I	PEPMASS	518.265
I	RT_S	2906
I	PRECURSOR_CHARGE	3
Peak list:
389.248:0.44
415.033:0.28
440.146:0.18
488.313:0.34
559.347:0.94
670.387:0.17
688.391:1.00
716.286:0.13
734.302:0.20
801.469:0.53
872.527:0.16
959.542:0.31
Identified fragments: 488.313 y4, 559.347 y5, 688.391 y6, 801.469 y7, 959.542 y9, 670.387 y6-H2O, 734.302 b7-H2O
Sequence: DDSYLSALEAVLEK (confidence 90%)
Chemical formula: C68H109N15O26
Backbone bonds with an ion: 5 of 13
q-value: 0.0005

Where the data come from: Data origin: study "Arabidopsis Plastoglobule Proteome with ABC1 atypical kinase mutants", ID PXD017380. The sample originates from Arabidopsis thaliana. Sample conditions: strain: Col-0; time: 2.5 weeks growth; medium: soil, 16 hour photoperiod. Proteolysis: trypsin. Mass spectrometer used: Q Exactive.